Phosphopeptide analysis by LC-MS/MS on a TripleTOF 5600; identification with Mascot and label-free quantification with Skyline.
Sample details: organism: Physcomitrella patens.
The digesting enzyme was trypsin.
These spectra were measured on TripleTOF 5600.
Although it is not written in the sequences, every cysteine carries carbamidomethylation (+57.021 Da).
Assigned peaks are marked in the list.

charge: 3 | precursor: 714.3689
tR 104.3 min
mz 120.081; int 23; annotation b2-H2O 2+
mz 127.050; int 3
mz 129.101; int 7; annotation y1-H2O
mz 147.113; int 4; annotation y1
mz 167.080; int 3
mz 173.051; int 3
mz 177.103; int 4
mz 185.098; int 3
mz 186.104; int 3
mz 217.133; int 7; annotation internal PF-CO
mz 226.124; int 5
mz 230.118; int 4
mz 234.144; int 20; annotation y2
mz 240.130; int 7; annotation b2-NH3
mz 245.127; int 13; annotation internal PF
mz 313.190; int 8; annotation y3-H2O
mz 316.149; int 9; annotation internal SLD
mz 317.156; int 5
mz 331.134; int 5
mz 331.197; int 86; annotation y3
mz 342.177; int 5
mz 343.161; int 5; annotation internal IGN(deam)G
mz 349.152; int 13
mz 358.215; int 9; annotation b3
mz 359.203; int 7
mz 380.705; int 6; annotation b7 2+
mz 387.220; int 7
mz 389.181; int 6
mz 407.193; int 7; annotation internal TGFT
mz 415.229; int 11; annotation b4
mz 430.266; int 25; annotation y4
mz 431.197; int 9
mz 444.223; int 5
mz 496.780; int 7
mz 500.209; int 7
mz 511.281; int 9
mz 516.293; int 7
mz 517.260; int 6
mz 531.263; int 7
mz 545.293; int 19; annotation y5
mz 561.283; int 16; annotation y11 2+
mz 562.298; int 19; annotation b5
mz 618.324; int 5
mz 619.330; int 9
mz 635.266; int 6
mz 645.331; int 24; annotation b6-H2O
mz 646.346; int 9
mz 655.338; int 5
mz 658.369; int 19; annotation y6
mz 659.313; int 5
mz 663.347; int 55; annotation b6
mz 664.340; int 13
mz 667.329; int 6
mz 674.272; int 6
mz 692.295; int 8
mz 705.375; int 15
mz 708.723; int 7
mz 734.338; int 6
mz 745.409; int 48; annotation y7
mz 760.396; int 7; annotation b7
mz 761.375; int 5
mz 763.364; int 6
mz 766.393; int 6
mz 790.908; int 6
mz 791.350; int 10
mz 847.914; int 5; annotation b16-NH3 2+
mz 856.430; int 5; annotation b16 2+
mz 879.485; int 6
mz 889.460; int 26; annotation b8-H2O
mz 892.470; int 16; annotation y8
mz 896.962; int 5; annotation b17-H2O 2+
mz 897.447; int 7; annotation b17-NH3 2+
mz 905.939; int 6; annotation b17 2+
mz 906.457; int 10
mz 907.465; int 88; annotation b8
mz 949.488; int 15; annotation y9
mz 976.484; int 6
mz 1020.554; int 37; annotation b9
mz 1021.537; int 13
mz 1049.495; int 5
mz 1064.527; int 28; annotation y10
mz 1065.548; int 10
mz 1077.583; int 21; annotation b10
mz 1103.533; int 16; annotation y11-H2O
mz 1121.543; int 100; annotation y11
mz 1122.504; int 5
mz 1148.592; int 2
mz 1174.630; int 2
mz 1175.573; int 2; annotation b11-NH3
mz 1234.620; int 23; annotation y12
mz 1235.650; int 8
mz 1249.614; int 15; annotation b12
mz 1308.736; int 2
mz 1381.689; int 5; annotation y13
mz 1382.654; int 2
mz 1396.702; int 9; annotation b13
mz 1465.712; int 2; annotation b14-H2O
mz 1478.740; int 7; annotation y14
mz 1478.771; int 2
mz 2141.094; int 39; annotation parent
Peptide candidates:
1) KQTGFTPFIGN(deam)GFSLDVPSK: firm
Modifications: deamidation on N11
Formula: C99H149N23O30
Theoretical neutral mass: 2140.0841 Da
Precursor mass error: +0.4 ppm
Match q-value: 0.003